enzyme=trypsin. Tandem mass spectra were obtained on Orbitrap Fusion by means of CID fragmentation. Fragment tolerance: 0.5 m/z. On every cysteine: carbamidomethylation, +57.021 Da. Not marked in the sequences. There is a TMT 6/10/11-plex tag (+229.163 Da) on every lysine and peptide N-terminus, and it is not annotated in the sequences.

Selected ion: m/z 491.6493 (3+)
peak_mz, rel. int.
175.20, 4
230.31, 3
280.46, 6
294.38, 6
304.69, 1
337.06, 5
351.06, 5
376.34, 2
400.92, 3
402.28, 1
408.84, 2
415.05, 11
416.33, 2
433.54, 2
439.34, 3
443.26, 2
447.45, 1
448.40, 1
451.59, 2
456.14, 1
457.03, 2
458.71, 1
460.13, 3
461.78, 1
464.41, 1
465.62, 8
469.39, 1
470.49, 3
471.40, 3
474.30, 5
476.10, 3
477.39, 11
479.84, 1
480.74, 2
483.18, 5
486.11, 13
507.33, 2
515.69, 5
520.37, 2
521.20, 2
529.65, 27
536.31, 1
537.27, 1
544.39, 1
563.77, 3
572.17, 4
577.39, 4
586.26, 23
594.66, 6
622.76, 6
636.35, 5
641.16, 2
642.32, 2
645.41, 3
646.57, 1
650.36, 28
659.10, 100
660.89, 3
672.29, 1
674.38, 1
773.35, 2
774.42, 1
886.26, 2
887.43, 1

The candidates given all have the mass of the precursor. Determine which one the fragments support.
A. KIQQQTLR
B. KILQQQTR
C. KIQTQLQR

Best fit: C
For the b and y ions, the match counts are 8 for A, 7 for B and 13 for C.

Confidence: confident
Peak assignments:
175.20: y1
415.05: b3++
529.65: b5++
586.26: b6++
645.41: y5
646.57: y5 iso1
650.36: b7++
773.35: y6